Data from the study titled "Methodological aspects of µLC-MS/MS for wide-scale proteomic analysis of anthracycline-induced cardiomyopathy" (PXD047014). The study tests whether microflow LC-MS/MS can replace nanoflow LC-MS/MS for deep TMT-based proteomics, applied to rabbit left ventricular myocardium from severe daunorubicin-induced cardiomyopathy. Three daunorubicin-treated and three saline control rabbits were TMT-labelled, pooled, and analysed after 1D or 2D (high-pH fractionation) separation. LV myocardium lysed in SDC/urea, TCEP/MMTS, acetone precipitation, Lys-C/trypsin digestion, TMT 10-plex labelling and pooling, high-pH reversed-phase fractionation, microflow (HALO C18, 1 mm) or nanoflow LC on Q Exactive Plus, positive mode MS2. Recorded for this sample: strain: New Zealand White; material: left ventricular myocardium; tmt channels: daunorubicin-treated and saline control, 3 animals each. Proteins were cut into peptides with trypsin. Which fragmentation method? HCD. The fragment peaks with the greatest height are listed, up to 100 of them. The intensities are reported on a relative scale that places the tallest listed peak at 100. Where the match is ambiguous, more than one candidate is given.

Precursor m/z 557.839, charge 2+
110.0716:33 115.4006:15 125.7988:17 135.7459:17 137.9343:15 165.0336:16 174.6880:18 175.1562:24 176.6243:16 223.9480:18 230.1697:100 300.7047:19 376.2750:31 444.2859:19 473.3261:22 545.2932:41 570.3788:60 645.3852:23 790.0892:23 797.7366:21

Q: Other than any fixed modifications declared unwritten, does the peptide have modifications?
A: Yes, the following: a TMT 6/10/11-plex tag on the N-terminus and a TMT 6/10/11-plex tag on K7.

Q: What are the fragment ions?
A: {"376.28": "y1", "473.33": "y2", "570.38": "y3", "545.29": "b4", "230.17": "cleaved tag"}

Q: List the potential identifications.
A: (tmt)-GNSGPPK(tmt), probability 0.90

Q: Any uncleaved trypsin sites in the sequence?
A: Count: 0.

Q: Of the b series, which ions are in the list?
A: b4.

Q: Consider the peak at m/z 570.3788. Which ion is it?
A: m/z 570.3788 is due to y3, that is, the last 3 residues (PPK), charge 1+.

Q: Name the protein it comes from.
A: Proline rich coiled-coil 2C (PRRC2C, G1TAK0), residues 1556 to 1562.